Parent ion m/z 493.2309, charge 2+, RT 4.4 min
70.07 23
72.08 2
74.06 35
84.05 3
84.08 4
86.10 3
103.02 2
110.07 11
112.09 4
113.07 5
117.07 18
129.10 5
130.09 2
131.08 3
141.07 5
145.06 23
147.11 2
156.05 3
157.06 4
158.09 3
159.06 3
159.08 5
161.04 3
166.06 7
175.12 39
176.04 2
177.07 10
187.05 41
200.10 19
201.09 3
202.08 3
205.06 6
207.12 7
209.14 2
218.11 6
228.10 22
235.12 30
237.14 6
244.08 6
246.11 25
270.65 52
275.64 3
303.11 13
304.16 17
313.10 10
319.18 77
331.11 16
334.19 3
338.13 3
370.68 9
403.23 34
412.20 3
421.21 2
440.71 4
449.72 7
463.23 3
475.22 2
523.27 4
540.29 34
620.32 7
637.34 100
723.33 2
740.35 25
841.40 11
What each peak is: {"y1 +R": 175.12, "y2 +E": 304.16, "y3 +V": 403.23, "y4 +H": 540.29, "y4²⁺": 270.65, "y5 +P": 637.34, "y5²⁺": 319.18, "y6 +C": 740.35, "y6²⁺": 370.68, "y7 +T": 841.40, "y7²⁺": 421.21, "y8²⁺ +G": 449.72, "b2 +SG": 145.06, "b3 +T": 246.11, "y1-NH3": 158.09, "y4-NH3": 523.27, "y5-NH3": 620.32, "y6-NH3": 723.33, "y7-H2O²⁺": 412.20, "y8-H2O²⁺": 440.71, "b3-H2O": 228.10, "b4-H2O": 331.11, "a2": 117.07, "a3": 218.11, "int(GT-CO)": 131.08, "int(GT-H2O)": 141.07, "int(GT)": 159.08, "int(TC-CO)": 177.07, "int(TC-H2O)": 187.05, "int(TC)": 205.06, "int(PH-CO)": 207.12, "int(HV-CO)": 209.14, "int(PH)": 235.12, "int(HV)": 237.14, "int(PHV)": 334.19, "int(CPH)": 338.13, "int(PHVE)": 463.23, "Imm-P": 70.07, "Imm-V": 72.08, "Imm-T": 74.06, "Imm-E-H2O": 84.05, "Imm-H": 110.07, "Imm-R-NH3": 112.09}
Peptide matches:
  SGTCPHVER	very high, 99%
Elemental formula: C39H64N14O14S | Monoisotopic mass: 984.4447 Da | Precursor error: +2.6 ppm | Intensity explained: 88% | Bond coverage: 8 of 8 | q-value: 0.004 | Protein match: Uncharacterized protein (KsCSTR_28180, Q1Q0T5) | Taxon: Kuenenia stuttgartiensis | Order not fixed by the main ion series: none

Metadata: Species in the dataset: Candidatus Kuenenia stuttgartensis and Candidatus Brocadia sapporoensis. Sample conditions: material: enrichment culture biomass. The proteins were cleaved with trypsin. Mass spectrometer: Q Exactive. Fragmentation method: HCD.